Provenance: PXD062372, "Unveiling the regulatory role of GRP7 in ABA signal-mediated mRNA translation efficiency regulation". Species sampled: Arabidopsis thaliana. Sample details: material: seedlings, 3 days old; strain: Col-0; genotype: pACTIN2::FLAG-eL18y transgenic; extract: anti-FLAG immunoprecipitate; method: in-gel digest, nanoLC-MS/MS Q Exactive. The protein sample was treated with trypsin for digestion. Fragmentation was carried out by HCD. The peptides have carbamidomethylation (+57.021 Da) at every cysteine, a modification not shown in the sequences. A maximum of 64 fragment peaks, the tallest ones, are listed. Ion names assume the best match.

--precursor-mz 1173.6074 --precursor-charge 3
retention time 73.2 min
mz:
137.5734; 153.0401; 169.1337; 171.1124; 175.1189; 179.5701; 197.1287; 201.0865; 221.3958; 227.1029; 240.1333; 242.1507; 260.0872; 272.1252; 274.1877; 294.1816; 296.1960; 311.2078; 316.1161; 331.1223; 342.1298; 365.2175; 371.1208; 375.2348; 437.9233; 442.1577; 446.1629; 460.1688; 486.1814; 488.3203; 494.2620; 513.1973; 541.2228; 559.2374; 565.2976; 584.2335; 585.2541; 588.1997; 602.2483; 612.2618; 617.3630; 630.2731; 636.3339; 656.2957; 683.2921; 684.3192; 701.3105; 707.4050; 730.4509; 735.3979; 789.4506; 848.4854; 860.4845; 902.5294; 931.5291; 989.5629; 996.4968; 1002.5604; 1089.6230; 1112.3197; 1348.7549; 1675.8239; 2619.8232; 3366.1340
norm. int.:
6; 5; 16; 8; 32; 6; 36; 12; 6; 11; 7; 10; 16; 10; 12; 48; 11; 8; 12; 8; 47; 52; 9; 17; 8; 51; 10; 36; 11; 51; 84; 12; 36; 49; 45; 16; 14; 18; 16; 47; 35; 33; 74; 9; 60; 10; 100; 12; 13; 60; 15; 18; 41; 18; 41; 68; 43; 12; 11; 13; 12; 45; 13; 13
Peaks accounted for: 175.1189 = y1 +R | 274.1877 = y2 +V | 375.2348 = y3 +T | 488.3203 = y4 +L | 617.3630 = y5 +E | 730.4509 = y6 +L | 902.5294 = y8 +TA | 989.5629 = y9 +S | 1675.8239 = y15 | 260.0872 = b3 +SGD | 460.1688 = b5 +EA | 559.2374 = b6 +V | 630.2731 = b7 +A | 701.3105 = b8 +A | 996.4968 = b11 +PVV | 371.1208 = b4-H2O | 442.1577 = b5-H2O | 541.2228 = b6-H2O | 612.2618 = b7-H2O | 169.1337 = int(PV-CO) | 171.1124 = int(AV) | 197.1287 = int(PV) | 201.0865 = int(EA) | 227.1029 = int(PE) | 240.1333 = int(AAP) | 242.1507 = int(AVA) | 272.1252 = int(AEA) | 294.1816 = int(VPP) | 296.1960 = int(PVV) | 316.1161 = int(DEA) | 342.1298 = int(PED) | 365.2175 = int(PPVA) | 494.2620 = int(PPVAE) | 565.2976 = int(PPVAEA) | 588.1997 = int(PEDMD)
Top candidate: SGDEAVAAPVVPPVAEAAVIPEDMDVSTALELTVR
P(correct): 90%
Elemental formula: C153H252N38O54S
Intensity explained: 68%
Backbone bonds with an ion: 15 of 34